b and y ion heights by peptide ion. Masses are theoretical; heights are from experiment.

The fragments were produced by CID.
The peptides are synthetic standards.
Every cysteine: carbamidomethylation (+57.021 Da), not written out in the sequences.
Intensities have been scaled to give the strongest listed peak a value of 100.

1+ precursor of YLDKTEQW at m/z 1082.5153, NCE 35
333.156 (2%) y2
392.182 (9%) b3
520.277 (22%) b4
621.324 (31%) b5
691.341 (21%) y5
750.367 (55%) b6
806.368 (33%) y6
878.425 (100%) b7
919.452 (3%) y7

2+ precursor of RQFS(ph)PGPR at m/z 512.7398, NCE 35
175.119 (2%) y1
272.172 (6%) y2
285.167 (2%) b2
329.193 (1%) y3
370.660 (1%) y6 2+
425.684 (2%) b7 2+
426.246 (100%) y4
432.235 (4%) b3
434.689 (2%) y7 2+
593.244 (2%) y5
599.234 (1%) b4
696.286 (2%) b5
740.313 (2%) y6
753.308 (4%) b6
850.361 (1%) b7
868.371 (1%) y7

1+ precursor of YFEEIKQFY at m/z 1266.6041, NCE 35
440.182 (4%) b3
569.224 (19%) b4
585.303 (20%) y4
682.308 (28%) b5
698.387 (10%) y5
810.403 (11%) b6
827.430 (8%) y6
938.462 (77%) b7
956.472 (5%) y7
1085.530 (100%) b8
1103.541 (2%) y8

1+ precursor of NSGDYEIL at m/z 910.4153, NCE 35
374.131 (4%) b4
537.194 (8%) b5
666.237 (41%) b6
709.340 (1%) y6
779.321 (100%) b7
796.372 (3%) y7

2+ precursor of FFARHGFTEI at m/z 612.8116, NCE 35
261.145 (2%) y2
295.144 (5%) b2
358.685 (1%) b6 2+
362.192 (3%) y3
366.181 (2%) b3
432.219 (9%) b7 2+
465.743 (10%) y8 2+
482.743 (19%) b8 2+
509.261 (3%) y4
522.282 (13%) b4
539.277 (23%) y9 2+
547.264 (100%) b9 2+
566.282 (3%) y5
659.341 (14%) b5
703.341 (8%) y6
716.363 (10%) b6
859.442 (6%) y7
863.431 (27%) b7
930.479 (18%) y8
964.479 (8%) b8
1093.521 (3%) b9

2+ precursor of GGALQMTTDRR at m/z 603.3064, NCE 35
175.119 (14%) y1
186.087 (4%) b3
299.171 (9%) b4
331.220 (100%) y2
390.195 (3%) y6 2+
427.230 (10%) b5
446.247 (3%) y3
454.224 (6%) y7 2+
510.766 (12%) y8 2+
546.285 (11%) y9 2+
547.295 (3%) y4
558.270 (15%) b6
574.796 (5%) y10 2+
648.342 (3%) y5
659.318 (9%) b7
760.366 (5%) b8
779.383 (5%) y6
875.393 (53%) b9
907.441 (2%) y7
1031.494 (15%) b10

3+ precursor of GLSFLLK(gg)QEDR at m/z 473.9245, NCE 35
171.113 (8%) b2
175.119 (2%) y1
258.145 (3%) b3
274.127 (3%) y4 2+
290.146 (4%) y2
395.196 (24%) y5 2+
405.213 (2%) b4
419.188 (9%) y3
437.263 (5%) b7 2+
451.738 (19%) y6 2+
501.293 (2%) b8 2+
508.280 (17%) y7 2+
518.297 (3%) b5
547.247 (14%) y4
565.814 (1%) b9 2+
581.814 (14%) y8 2+
625.330 (100%) y9 2+
631.381 (5%) b6

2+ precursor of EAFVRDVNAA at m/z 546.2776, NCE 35
161.092 (2%) y2
201.087 (4%) b2
275.135 (5%) y3
302.166 (3%) b5 2+
348.155 (2%) b3
372.704 (6%) y7 2+
374.203 (2%) y4
409.214 (2%) b7 2+
446.238 (10%) y8 2+
447.224 (3%) b4
466.235 (16%) b8 2+
481.756 (5%) y9 2+
489.230 (14%) y5
501.754 (100%) b9 2+
603.325 (4%) b5
645.331 (10%) y6
718.352 (4%) b6
744.400 (7%) y7
817.420 (10%) b7
891.468 (7%) y8
931.463 (9%) b8
962.505 (2%) y9
1002.500 (2%) b9

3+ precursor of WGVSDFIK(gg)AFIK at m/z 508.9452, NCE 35
147.113 (10%) y1
244.108 (11%) b2
260.197 (20%) y2
343.176 (8%) b3
360.724 (100%) y5 2+
407.265 (40%) y3
417.266 (55%) y6 2+
430.208 (2%) b4
478.302 (85%) y4
490.800 (97%) y7 2+
524.267 (2%) b8 2+
545.235 (20%) b5
548.313 (8%) y8 2+
559.785 (1%) b9 2+
591.830 (24%) y9 2+
633.319 (6%) b10 2+
641.364 (37%) y10 2+
669.874 (47%) y11 2+
689.861 (18%) b11 2+
692.304 (30%) b6
720.440 (95%) y5
805.388 (26%) b7
833.524 (9%) y6
1047.526 (1%) b8
1118.563 (2%) b9
1265.631 (2%) b10

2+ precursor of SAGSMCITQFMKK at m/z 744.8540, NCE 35
275.208 (6%) y2
303.130 (4%) b4
406.248 (10%) y3
434.170 (3%) b5
448.257 (1%) y7 2+
528.272 (8%) y8 2+
553.317 (29%) y4
594.201 (23%) b6
637.309 (22%) y10 2+
665.819 (100%) y11 2+
671.801 (4%) b12 2+
681.375 (23%) y5
701.338 (24%) y12 2+
707.285 (9%) b7
782.423 (52%) y6
808.333 (3%) b8
895.507 (30%) y7
936.391 (5%) b9
1055.538 (63%) y8
1083.460 (7%) b10
1186.578 (20%) y9
1214.500 (8%) b11
1273.610 (3%) y10
1330.632 (10%) y11
1342.595 (8%) b12

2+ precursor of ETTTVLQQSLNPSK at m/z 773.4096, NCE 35
234.145 (2%) y2
331.198 (93%) y3
332.145 (12%) b3
433.193 (2%) b4
445.241 (62%) y4
507.783 (2%) y9 2+
532.261 (11%) b5
557.317 (2%) y10 2+
558.325 (16%) y5
607.841 (4%) y11 2+
645.357 (49%) y6
658.364 (7%) y12 2+
708.888 (1%) y13 2+
901.463 (65%) b8
988.495 (7%) b9
1014.558 (100%) y9
1101.579 (20%) b10
1113.626 (15%) y10
1214.674 (7%) y11
1215.622 (74%) b11
1312.674 (2%) b12
1315.722 (3%) y12
1399.706 (5%) b13

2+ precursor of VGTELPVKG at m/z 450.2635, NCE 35
157.097 (14%) b2
200.631 (3%) y4 2+
204.134 (34%) y2
258.145 (14%) b3
303.203 (7%) y3
372.219 (38%) y7 2+
387.187 (17%) b4
400.255 (100%) y4
412.747 (59%) b8 2+
500.271 (45%) b5
513.340 (48%) y5
642.382 (21%) y6
696.393 (41%) b7
743.430 (41%) y7
800.451 (31%) y8

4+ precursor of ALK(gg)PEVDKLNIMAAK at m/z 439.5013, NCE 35
147.113 (3%) y1
185.128 (11%) b2
210.617 (4%) y4 2+
214.137 (18%) b3 2+
218.150 (2%) y2
262.663 (3%) b4 2+
267.159 (1%) y5 2+
289.187 (20%) y3
324.181 (1%) y6 2+
327.184 (13%) b5 2+
332.522 (1%) b8 3+
368.214 (15%) y10 3+
376.719 (9%) b6 2+
380.723 (2%) y7 2+
408.231 (3%) b10 3+
411.229 (12%) y11 3+
420.228 (36%) y4
427.266 (44%) b3
444.770 (1%) y8 2+
445.926 (1%) b11 3+
489.606 (3%) b12 3+
498.280 (2%) b8 2+
502.284 (38%) y9 2+
513.285 (3%) b13 3+
524.292 (2%) y13 3+
524.319 (100%) b4
533.312 (10%) y5
536.964 (2%) b14 3+
551.818 (35%) y10 2+
561.987 (9%) y14 3+
611.843 (30%) b10 2+
616.339 (11%) y11 2+
647.354 (17%) y6
653.362 (5%) b5
664.866 (45%) y12 2+
668.385 (47%) b11 2+
760.439 (2%) y7